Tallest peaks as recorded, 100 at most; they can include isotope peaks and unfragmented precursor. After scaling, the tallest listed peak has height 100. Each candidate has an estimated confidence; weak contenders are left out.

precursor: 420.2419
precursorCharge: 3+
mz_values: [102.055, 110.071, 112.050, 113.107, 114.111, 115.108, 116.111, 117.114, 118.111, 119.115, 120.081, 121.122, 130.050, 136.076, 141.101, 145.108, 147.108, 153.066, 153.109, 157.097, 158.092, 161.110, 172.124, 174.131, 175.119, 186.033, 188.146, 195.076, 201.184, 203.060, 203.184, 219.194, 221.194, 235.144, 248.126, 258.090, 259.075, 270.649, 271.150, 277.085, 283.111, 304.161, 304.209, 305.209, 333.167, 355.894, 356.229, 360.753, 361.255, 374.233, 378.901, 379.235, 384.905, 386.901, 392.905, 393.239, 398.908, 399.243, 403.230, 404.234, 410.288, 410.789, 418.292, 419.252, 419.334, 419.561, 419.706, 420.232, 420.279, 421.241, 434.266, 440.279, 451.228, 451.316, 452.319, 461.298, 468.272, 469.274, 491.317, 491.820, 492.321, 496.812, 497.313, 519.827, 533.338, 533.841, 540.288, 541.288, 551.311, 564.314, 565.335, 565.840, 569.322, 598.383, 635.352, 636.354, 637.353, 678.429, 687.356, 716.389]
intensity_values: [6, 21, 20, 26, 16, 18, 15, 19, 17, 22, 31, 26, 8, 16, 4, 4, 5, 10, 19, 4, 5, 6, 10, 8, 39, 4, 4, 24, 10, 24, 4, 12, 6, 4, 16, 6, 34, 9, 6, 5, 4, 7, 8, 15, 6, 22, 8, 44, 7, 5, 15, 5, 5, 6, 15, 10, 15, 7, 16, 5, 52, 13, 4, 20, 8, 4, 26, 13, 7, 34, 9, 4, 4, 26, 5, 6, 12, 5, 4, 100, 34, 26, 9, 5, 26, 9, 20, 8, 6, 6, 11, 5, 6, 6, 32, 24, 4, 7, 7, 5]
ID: [+42.0106]-SM[+15.9949]YVLK[+304.2054]R
Estimated confidence: 99%
PTMs: acetylation on the N-terminus, oxidation on M2 and an iTRAQ 8-plex tag on K6 | Chemical formula: C49[13C]7H95N14[15N]O15S | Calculated mass: 1257.7058 Da | Bond coverage: 6 of 6 | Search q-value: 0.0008 | Source protein: ATP-cone domain-containing protein (PTTT1_LOCUS2039, A0A8J9SUM5) | Location: 2-8 | Organism: Phaeodactylum tricornutum | Residues whose order the peaks leave open: none
Fragment assignments: 102.055: a1, 113.107: reporter ion, 114.111: reporter ion, 115.108: reporter ion, 116.111: reporter ion, 117.114: reporter ion, 118.111: reporter ion, 119.115: reporter ion, 121.122: reporter ion, 130.050: b1, 136.076: immonium Y, 158.092: y1-NH3, 175.119: y1, 259.075: b2-H2O, 277.085: b2, 304.209: y2 2+, 360.753: y3 2+, 361.255: y3 2+ 13C, 398.908: p-CH4SO 3+, 399.243: p-CH4SO 3+ 13C, 410.288: y4 2+, 410.789: y4 2+ 13C, 491.820: y5 2+, 492.321: y5 2+ 13C, 533.338: y6-CH4SO 2+, 533.841: y6-CH4SO 2+ 13C, 565.335: y6 2+, 565.840: y6 2+ 13C

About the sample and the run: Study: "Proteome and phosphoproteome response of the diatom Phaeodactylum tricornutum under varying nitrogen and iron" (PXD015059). Sample origin: Phaeodactylum tricornutum. Recorded for this sample: material: cells. Protease: trypsin. Spectra were acquired on LTQ Orbitrap Velos.